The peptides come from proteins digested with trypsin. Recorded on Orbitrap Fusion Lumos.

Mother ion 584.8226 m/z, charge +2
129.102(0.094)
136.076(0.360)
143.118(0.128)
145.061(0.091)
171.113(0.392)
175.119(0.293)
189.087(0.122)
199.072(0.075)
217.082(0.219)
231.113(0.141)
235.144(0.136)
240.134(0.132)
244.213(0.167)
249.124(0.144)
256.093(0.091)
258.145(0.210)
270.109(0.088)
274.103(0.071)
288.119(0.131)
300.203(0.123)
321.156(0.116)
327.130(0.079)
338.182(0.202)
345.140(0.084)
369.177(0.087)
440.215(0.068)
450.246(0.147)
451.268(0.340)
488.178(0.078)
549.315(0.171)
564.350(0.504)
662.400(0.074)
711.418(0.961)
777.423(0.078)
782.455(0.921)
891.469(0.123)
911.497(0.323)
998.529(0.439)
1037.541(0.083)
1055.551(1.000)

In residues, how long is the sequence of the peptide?
Length: 10 residues.

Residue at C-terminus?
R (arginine).

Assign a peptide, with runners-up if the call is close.
LGSEAFIIYR
P(correct): 99%

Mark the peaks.
y9 1055.551, y5 711.418, y6 782.455, y4 564.350, y8 998.529, b2 171.113, imm. Y 136.076, y3 451.268, y7 911.497, y1 175.119, int. SE 217.082, b3 258.145, y2 338.182, b3-H2O 240.134, int. SEA 288.119, a2 143.118, int. SE-CO 189.087, y2-NH3 321.156, int. GSE-H2O 256.093, int. GS 145.061, int. SEA-H2O 270.109, b4-H2O 369.177, int. GSEA 345.140, y9-H2O 1037.541, int. SE-H2O 199.072, int. GSE 274.103, b5-H2O 440.215
Probable second peptide in the scan: EFNDLVQFR [z=2] - y3 450.246, y4 549.315, y5 662.400, y6 777.423, y7 891.469